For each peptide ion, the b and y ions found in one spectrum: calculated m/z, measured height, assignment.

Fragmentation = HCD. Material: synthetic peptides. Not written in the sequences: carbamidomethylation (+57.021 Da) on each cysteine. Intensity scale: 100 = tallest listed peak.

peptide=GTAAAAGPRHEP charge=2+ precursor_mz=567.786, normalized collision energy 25
116.071 5 y1
301.151 7 b4
372.188 8 b5
417.714 9 y8++
453.233 25 y9++
488.752 21 y10++
510.254 100 b11++
635.326 7 y5
692.347 38 y6
763.385 35 y7
834.422 22 y8
890.459 7 b10
905.459 9 y9
1019.502 8 b11

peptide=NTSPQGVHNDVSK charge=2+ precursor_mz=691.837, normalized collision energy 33
147.113 9 y1
216.098 76 b2
234.145 25 y2
303.130 7 b3
333.213 12 y3
350.175 1 y6++
400.183 1 b4
428.220 1 y8++
448.240 5 y4
492.249 5 y9++
525.734 1 b10++
528.241 1 b5
540.775 100 y10++
562.283 12 y5
584.291 48 y11++
585.263 1 b6
634.815 7 y12++
684.331 2 b7
699.342 32 y6
798.410 6 y7
821.390 3 b8
855.432 30 y8
935.433 3 b9
983.490 6 y9
1050.460 5 b10
1080.543 74 y10
1149.528 7 b11
1167.575 18 y11
1236.560 2 b12
1268.623 1 y12

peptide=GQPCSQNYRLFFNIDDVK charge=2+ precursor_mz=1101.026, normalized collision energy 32
147.113 16 y1
186.087 16 b2
246.181 47 y2
283.140 1 b3
361.208 23 y3
443.171 1 b4
476.235 19 y4
530.203 1 b5
589.319 7 y5
676.314 1 b11++
703.362 10 y6
749.848 1 b12++
806.870 2 b13++
836.428 1 y13++
850.430 10 y7
863.412 2 b14++
879.944 3 y14++
959.959 2 y15++
978.439 6 b16++
997.499 6 y8
1008.486 100 y16++
1027.973 3 b17++
1072.515 1 y17++
1091.469 5 b9
1204.553 3 b10
1266.684 3 y10
1351.621 6 b11
1429.747 1 y11
1498.690 3 b12
1543.790 2 y12
1612.733 3 b13
1725.817 2 b14
1758.881 1 y14
1840.844 2 b15
1955.870 3 b16

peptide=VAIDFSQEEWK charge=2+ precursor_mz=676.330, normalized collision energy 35
147.113 36 y1
171.113 100 b2
284.197 9 b3
333.192 44 y2
399.224 10 b4
462.235 20 y3
477.222 4 y7++
546.292 3 b5
591.277 26 y4
719.336 12 y5
806.368 43 y6
953.436 48 y7
1068.463 77 y8
1181.547 24 y9
1252.584 18 y10

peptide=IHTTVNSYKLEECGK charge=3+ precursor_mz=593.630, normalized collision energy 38
147.113 20 y1
204.134 36 y2
251.150 100 b2
352.198 9 b3
364.165 70 y3
432.218 8 y7++
453.246 3 b4
493.208 37 y4
552.314 6 b5
557.266 5 y9++
614.287 12 y10++
622.250 45 y5
663.822 11 y11++
666.357 5 b6
714.345 8 y12++
735.334 81 y6
753.389 2 b7
764.869 11 y13++
833.399 2 y14++
863.429 42 y7
916.452 4 b8
1026.492 16 y8
1113.525 16 y9
1227.567 15 y10
1326.636 7 y11

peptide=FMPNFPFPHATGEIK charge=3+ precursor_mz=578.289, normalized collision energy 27
147.113 6 y1
260.197 13 y2
279.116 9 b2
426.732 10 y8++
500.267 2 y9++
548.793 19 y10++
618.346 3 y6
622.327 22 y11++
679.349 12 y12++
727.875 100 y13++
755.405 3 y7
852.457 17 y8
999.526 2 y9
1096.579 27 y10
1243.647 5 y11

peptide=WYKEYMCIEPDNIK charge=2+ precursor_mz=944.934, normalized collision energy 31
147.113 14 y1
260.197 3 y2
350.150 15 b2
374.240 20 y3
478.245 10 b3
586.320 100 y5
607.287 35 b4
715.362 28 y6
770.351 64 b5
770.363 64 y12++
828.446 12 y7
851.894 16 y13++
901.391 8 b6
988.477 38 y8
1061.422 4 b7
1119.517 40 y9
1174.506 8 b8
1282.581 42 y10
1303.549 9 b9
1411.623 27 y11
1539.718 12 y12

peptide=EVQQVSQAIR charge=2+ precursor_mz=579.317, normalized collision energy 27
175.119 15 y1
229.118 8 b2
287.669 1 y5++
288.203 8 y2
337.203 2 y6++
357.177 10 b3
359.240 15 y3
401.233 1 y7++
465.262 16 y8++
485.235 9 b4
487.299 13 y4
514.796 2 y9++
574.331 100 y5
584.304 6 b5
671.336 1 b6
673.399 46 y6
799.394 1 b7
801.458 41 y7
870.432 1 b8
929.516 20 y8
983.516 1 b9
1028.585 1 y9

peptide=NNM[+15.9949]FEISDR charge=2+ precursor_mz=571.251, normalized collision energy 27
175.119 36 y1
229.093 32 b2
290.146 12 y2
376.129 45 b3
377.178 67 y3
457.208 12 y7++
490.262 74 y4
514.229 22 y8++
619.305 62 y5
766.373 100 y6
913.408 65 y7

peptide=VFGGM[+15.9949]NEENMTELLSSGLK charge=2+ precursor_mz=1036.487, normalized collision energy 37
147.113 34 y1
247.144 16 b2
260.197 15 y2
317.218 27 y3
361.187 6 b4
404.250 49 y4
491.282 100 y5
508.222 5 b5
604.366 50 y6
622.265 7 b6
717.451 37 y7
846.493 21 y8
947.541 42 y9
1078.581 20 y10
1192.624 18 y11
1321.667 19 y12
1450.709 8 y13
1564.752 6 y14

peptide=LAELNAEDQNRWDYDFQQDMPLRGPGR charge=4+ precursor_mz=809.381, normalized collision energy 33
165.100 1 y3++
175.119 8 y1
185.128 82 b2
232.140 1 y2
271.662 1 y5++
314.171 52 b3
329.193 2 y3
376.730 8 y7++
386.215 11 y4
427.255 5 b4
442.250 100 y8++
499.764 3 y9++
541.298 2 b5
563.793 3 y10++
612.335 2 b6
627.822 4 y11++
701.356 43 y12++
713.006 2 y17+++
751.020 3 y18+++
752.453 1 y7
758.870 4 y13++
793.706 22 y19+++
832.049 14 y20+++
840.402 20 y14++
875.063 20 y21+++
883.493 2 y8
897.915 5 y15++
898.742 26 y22+++
936.756 47 y23+++
969.444 5 b24+++
974.451 26 y24+++
990.940 5 b16++
990.955 5 y16++
1017.465 26 y25+++
1041.144 15 y26+++